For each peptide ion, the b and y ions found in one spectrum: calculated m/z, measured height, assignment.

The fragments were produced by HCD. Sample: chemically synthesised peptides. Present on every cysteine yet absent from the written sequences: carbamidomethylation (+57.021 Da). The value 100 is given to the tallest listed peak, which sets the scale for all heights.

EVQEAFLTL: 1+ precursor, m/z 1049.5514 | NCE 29
229.118 3 b2
233.150 9 y2
346.234 2 y3
357.177 33 b3
486.219 41 b4
493.302 2 y4
557.257 100 b5
704.325 87 b6
817.409 35 b7
821.440 3 y7
918.457 16 b8

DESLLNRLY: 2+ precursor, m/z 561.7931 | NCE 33
182.081 10 y1
245.077 50 b2
295.165 3 y2
332.109 26 b3
339.700 2 y5^2
414.714 2 b7^2
445.193 4 b4
451.266 7 y3
565.309 55 y4
678.393 100 y5
791.477 33 y6
828.421 12 b7
878.509 78 y7
941.505 5 b8

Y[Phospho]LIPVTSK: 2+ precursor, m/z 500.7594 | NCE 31
147.113 3 y1
234.145 5 y2
266.160 2 y5^2
335.193 20 y3
357.121 33 b2
434.261 3 y4
470.205 2 b3
531.314 100 y5
644.398 17 y6
757.482 1 y7

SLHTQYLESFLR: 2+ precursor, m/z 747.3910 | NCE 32
175.119 19 y1
201.123 3 b2
288.203 3 y2
338.182 59 b3
435.271 4 y3
439.230 16 b4
522.303 26 y4
567.289 10 b5
647.333 68 y10^2
651.346 19 y5
703.875 2 y11^2
730.352 9 b6
764.430 29 y6
843.436 2 b7
927.493 51 y7
972.479 2 b8
1055.552 56 y8
1059.510 1 b9
1156.600 100 y9
1293.659 10 y10

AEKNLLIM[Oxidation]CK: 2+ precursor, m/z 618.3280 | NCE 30
147.113 16 y1
201.087 23 b2
307.143 40 y2
443.225 62 b4
454.179 71 y3
518.288 77 y8^2
556.309 26 b5
567.263 57 y4
582.809 8 y9^2
669.393 23 b6
680.347 96 y5
782.477 14 b7
793.431 100 y6
1035.569 28 y8

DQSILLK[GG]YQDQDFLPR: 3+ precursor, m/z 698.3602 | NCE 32
175.119 20 y1
244.093 73 b2
272.172 67 y2
331.125 31 b3
385.256 26 y3
444.209 7 b4
532.324 43 y4
557.293 11 b5
647.351 36 y5
712.352 46 y10^2
768.894 21 y11^2
775.410 36 y6
825.436 17 y12^2
890.437 68 y7
1018.495 66 y8
1181.559 100 y9
1423.696 25 y10
1536.781 7 y11

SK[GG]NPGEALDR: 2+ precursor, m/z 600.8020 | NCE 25
175.119 6 y1
290.146 5 y2
330.177 31 b2
379.196 2 y7^2
403.230 3 y3
436.217 3 y8^2
444.220 48 b3
474.267 8 y4
541.273 1 b4
557.286 5 y9^2
598.294 1 b5
603.310 3 y5
660.331 6 y6
727.337 5 b6
757.384 100 y7
798.374 1 b7
871.427 82 y8
911.458 3 b8
1026.485 3 b9

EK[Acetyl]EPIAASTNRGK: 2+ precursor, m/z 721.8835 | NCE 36
300.155 23 b2
402.720 3 y8^2
429.198 15 b3
507.788 9 y10^2
575.326 5 y5
662.358 19 y6
733.395 33 y7
804.432 57 y8
917.516 10 y9
1014.569 100 y10
1143.612 19 y11

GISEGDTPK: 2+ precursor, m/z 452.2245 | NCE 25
147.113 3 y1
171.113 22 b2
244.166 12 y2
258.145 5 b3
345.213 4 y3
367.172 14 y7^2
517.262 21 y5
646.304 10 y6
733.336 100 y7